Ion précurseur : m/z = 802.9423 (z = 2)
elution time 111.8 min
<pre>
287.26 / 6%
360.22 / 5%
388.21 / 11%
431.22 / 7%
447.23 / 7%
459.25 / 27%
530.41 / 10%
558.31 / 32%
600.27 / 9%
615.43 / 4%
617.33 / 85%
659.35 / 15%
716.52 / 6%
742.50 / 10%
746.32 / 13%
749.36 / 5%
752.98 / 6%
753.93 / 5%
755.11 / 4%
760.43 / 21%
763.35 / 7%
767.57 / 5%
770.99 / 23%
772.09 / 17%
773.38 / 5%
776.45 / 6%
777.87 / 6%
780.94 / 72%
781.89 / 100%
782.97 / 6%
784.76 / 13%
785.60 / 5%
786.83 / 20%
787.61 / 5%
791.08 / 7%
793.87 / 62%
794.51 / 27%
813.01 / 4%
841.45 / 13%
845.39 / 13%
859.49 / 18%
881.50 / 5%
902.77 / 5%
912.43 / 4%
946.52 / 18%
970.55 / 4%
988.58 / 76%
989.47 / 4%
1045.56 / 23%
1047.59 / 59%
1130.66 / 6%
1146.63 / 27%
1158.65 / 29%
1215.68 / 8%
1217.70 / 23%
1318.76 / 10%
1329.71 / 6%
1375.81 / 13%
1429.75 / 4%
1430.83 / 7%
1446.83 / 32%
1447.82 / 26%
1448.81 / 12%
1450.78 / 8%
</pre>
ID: (+229.16)-GTAVTTVEGIGNTR (confident, 99%)
Elemental formula: C64[13C]4H118N19[15N]O24
Explained intensity: 59%
Source protein: Aldehyde oxidase 1 (Aox1, Q9Z0U5)
Protein positions: 82-95
Peptide ends: one end was not made by the enzyme
Assignments:
- b1, 287.26
- a2, 360.22
- b2, 388.21
- a3, 431.22
- y4, 447.23
- b3, 459.25
- a4, 530.41
- b4, 558.31
- y6-NH3 or y12-H2O²⁺, 600.27
- y6, 617.33
- b5, 659.35
- b6-H2O, 742.50
- y7, 746.32
- b6, 760.43
- p-H2O²⁺, 793.87
- b7-H2O, 841.45
- y8, 845.39
- b7, 859.49
- y9, 946.52
- b8-H2O, 970.55
- b8, 988.58
- b8 13C, 989.47
- b9, 1045.56
- y10, 1047.59
- a10, 1130.66
- y11, 1146.63
- b10, 1158.65
- b11, 1215.68
- y12, 1217.70
- y13, 1318.76
- b12, 1329.71
- b13, 1430.83

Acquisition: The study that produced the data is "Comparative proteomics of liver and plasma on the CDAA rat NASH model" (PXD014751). This one is from Rattus norvegicus. Conditions of this sample: strain: Han Wistar (RjHan:WI); time: 12 weeks on diet; diet: CDAA and CSAA animals mixed in one TMT plex. The protease used was trypsin. Run on Orbitrap Fusion Lumos, fragmented with CID. Fragment m/z values are accurate only to about 0.5.